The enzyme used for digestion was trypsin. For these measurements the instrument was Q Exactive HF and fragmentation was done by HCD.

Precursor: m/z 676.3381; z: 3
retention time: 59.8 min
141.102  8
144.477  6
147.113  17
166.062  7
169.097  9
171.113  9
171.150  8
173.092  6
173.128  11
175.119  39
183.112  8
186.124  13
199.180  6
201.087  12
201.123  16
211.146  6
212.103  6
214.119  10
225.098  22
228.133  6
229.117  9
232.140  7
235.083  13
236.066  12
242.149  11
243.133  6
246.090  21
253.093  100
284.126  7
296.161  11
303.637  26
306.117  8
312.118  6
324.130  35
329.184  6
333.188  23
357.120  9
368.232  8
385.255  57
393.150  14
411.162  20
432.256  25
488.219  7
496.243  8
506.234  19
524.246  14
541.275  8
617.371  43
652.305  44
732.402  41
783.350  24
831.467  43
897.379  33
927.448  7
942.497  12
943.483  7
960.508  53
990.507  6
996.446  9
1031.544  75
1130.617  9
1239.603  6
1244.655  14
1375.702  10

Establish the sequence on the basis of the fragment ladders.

The precursor ion at m/z 676.3381 carries charge 3+, so its neutral mass is 2025.992 Da.

y ions: C-terminus first, starting mass water plus a proton (19.018):
y1 175.119: +156.101 = R
y2 232.140: +57.021 = G
y3 333.188: +101.048 = T
y4 432.256: +99.068 = V
y5 617.371: +185.115 = K(+57.02)
y6 732.402: +115.031 = D
y7 831.467: +99.065 = V
y8 960.508: +129.041 = E
y9 1031.544: +71.036 = A
y10 1130.617: +99.073 = V
y11 1244.655: +114.038 = N
y12 1375.702: +131.047 = M
From the final y ion to the full peptide (MH+): 651.30 = a stretch of undetermined residues

b ions read from the N-terminal end; the starting point is a proton (1.007):
b2 253.093: +252.086 = a gap that could be D + H
b3 324.130: +71.037 = A
b4 411.162: +87.032 = S
b5 524.246: +113.084 = L/I
b6 652.305: +128.059 = Q
b7 783.350: +131.045 = M
b8 897.379: +114.029 = N
b9 996.446: +99.067 = V

Putting the steps together: <252.086>ASLQMNVAEVDK[Carbamidomethyl]VTGR. This is not a full sequence. Mass does not tell L from I, so L stands for either.

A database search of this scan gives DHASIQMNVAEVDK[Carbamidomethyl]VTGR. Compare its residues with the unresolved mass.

DH weighs 252.086, for the gap of 252.086.
Total: 2025.990 Da calculated, 2025.992 Da from the precursor.

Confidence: 90%
Fragment annotation: y1 (175.119); y2 (232.140); y3 (333.188); y4 (432.256); y5 (617.371); y6 (732.402); y7 (831.467); y8 (960.508); y9 (1031.544); y10 (1130.617); y11 (1244.655); y12 (1375.702); b2 (253.093); b3 (324.130); b4 (411.162); b5 (524.246); b6 (652.305); b7 (783.350); b8 (897.379); b9 (996.446); y8-18 (942.497); y8-17 (943.483); b2-18 (235.083); b3-18 (306.117); b4-18 (393.150); b5-18 (506.234); a2 (225.098); int VA (171.113); int AE-28 (173.092); int SI-28 (173.128); int SI-18 (183.112); int NV-28 (186.124); int AE (201.087); int SI (201.123); int NV (214.119); int EV (229.117); int IQ (242.149); int MN (246.090); int SIQ (329.184)